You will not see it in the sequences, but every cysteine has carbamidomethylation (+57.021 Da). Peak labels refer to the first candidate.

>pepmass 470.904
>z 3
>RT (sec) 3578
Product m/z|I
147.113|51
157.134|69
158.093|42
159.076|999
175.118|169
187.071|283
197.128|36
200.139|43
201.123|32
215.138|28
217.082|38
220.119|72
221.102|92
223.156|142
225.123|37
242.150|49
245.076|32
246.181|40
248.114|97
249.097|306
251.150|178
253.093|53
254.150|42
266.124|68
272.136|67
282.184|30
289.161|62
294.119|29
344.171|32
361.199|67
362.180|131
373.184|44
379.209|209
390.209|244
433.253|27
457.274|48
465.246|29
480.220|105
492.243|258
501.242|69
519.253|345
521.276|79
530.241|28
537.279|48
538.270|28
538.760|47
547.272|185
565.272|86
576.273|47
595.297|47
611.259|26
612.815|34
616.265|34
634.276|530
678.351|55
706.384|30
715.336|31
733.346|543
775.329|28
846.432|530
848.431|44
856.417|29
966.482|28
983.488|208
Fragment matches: 175.12 -> y(1) +R; 289.16 -> y(2) +N; 390.21 -> y(3) +T; 519.25 -> y(4) +E; 634.28 -> y(5) +D; 733.35 -> y(6) +V; 846.43 -> y(7) +L; 983.49 -> y(8) +H; 492.24 -> y(8)++; 612.82 -> y(10)++ +LQ; 187.07 -> b(2) +DA; 565.27 -> b(5) +LQH; 678.35 -> b(6) +L; 158.09 -> y(1)-NH3; 272.14 -> y(2)-NH3; 373.18 -> y(3)-NH3; 501.24 -> y(4)-H2O; 616.27 -> y(5)-H2O; 715.34 -> y(6)-H2O; 159.08 -> a(2); 537.28 -> a(5); 217.08 -> int(DE-CO); 223.16 -> int(HL-CO); 242.15 -> int(LQ); 245.08 -> int(DE); 251.15 -> int(HL); 266.12 -> int(QH); 379.21 -> int(LQH); 465.25 -> int(HLVD)
Putative peptide: DALQHLVDETNR
Confidence: very strong
Mods: none | Intensity explained: 72% | Backbone bonds with an ion: 9 of 11 | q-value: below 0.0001 | From protein: Short-chain dehydrogenase/reductase SDR (Rmet_4745, Q1LE19) | Position in protein: 72-83 | Observed mass: 1409.690 Da

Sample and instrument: The specimen is from Cupriavidus metallidurans CH34. Sample details: medium: Tris-buffered mineral salt medium with sodium gluconate. Protease for the digest: trypsin. Setup: Orbitrap Exploris 480, HCD.